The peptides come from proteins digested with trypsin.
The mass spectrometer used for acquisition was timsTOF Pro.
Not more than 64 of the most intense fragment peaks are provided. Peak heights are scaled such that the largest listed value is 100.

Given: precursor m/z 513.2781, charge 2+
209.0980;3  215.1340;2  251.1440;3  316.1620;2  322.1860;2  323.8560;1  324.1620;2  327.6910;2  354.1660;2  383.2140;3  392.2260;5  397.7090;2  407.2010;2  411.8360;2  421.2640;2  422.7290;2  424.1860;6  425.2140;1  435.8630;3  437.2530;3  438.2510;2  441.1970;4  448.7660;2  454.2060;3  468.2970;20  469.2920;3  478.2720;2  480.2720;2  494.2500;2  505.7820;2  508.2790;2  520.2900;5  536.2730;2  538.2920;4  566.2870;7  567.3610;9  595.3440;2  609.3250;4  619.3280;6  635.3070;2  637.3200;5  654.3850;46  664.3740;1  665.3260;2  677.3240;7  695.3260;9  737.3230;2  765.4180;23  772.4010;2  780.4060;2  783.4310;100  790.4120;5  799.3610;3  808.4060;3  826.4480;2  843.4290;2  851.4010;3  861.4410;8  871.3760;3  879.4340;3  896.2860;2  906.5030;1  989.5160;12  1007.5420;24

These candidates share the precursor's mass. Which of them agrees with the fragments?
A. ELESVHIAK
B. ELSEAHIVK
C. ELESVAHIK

(A)

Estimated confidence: almost certain, 99%
Ion assignments:
int(HIA) 322.1860
b3-H2O+ 354.1660
y7-H2O++ 383.2140
y7++ 392.2260
b4-H2O+ 441.1970
y8++ 448.7660
y4+ 468.2970
y5+ 567.3610
y6+ 654.3850
b6-H2O+ 677.3240
b6+ 695.3260
y7-H2O+ 765.4180
y7+ 783.4310
b7-H2O+ 790.4120
b7+ 808.4060
b8-H2O+ 861.4410